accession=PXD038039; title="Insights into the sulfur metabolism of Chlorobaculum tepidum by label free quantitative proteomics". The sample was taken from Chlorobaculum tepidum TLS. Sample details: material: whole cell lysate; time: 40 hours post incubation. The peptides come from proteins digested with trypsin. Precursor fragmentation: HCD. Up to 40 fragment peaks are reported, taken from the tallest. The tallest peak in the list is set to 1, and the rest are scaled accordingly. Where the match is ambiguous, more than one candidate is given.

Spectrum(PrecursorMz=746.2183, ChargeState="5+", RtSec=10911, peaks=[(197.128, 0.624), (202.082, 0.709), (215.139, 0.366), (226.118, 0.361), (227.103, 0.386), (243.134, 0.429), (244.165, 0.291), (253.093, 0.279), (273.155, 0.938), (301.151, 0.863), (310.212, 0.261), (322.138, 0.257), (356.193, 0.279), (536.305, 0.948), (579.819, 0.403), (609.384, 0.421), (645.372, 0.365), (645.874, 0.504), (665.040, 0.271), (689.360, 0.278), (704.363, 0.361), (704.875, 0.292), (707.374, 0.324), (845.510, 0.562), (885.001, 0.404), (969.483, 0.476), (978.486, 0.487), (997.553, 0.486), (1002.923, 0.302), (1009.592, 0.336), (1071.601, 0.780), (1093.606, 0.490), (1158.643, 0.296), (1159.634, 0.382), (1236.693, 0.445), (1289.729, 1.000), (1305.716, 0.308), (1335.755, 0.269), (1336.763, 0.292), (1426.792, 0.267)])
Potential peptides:
1) SGGVVVEQLIRPTGLLDPQIEVHPVAGQIDHLLAR (toss-up)
Peak annotations:
b3 202.082
a4 273.155
b4 301.151
internal-VAGQ 356.193
y5 609.384
y12(2+) 645.372
y12(2+) 13C 645.874
y18(3+) 665.040
y10 1093.606
y21-H2O(2+) 1158.643
y12 1289.729
b13 1336.763
y13 1426.792
Probably mixed in: ELVIHDPEILEHISAEEINQLFSPETIQDKLK (5+, m/z 746.39): b2 243.134, b6 707.374, y7 845.510, y9 1071.601, b10 1159.634